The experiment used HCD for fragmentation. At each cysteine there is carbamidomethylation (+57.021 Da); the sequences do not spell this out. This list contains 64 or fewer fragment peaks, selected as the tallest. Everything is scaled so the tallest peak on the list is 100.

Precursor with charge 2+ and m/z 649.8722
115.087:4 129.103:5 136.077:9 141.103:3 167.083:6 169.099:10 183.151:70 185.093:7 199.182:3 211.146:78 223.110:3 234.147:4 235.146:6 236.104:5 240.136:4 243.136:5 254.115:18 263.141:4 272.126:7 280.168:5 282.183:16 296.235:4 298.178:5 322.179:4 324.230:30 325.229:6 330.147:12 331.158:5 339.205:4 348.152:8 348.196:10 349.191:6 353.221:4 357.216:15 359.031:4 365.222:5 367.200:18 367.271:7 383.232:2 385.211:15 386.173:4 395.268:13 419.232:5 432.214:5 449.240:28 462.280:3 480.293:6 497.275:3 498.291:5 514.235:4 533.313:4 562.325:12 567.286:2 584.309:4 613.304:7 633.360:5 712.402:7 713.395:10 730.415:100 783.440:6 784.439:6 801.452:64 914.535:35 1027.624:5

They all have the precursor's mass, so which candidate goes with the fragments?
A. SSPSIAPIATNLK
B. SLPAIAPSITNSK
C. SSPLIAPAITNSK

C, i.e. SSPLIAPAITNSK.

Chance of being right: 98%
Peaks accounted for: y7 = 730.415, int PL = 211.146, int PL-CO = 183.151, y8 = 801.452, y9 = 914.535, int PLI = 324.230, y4 = 449.240, b4-H2O = 367.200, b3-H2O = 254.115, int IAP = 282.183, b4 = 385.211, a4 = 357.216, int PLIA = 395.268, y5 = 562.325, y7-NH3 = 713.395, int AP = 169.099, b3 = 272.126, y7-H2O = 712.402, int SP = 185.093, int SP-H2O = 167.083, y8-H2O = 783.440, y4-NH3 = 432.214, y10 = 1027.624, int SPL-H2O = 280.168, int SPL = 298.178, y6 = 633.360, b5 = 498.291, y1-H2O = 129.103, y2 = 234.147, int PAITNS = 584.309, int APA = 240.136, int IAPA = 353.221, int AP-CO = 141.103, int PAITN = 497.275, int PAIT = 383.232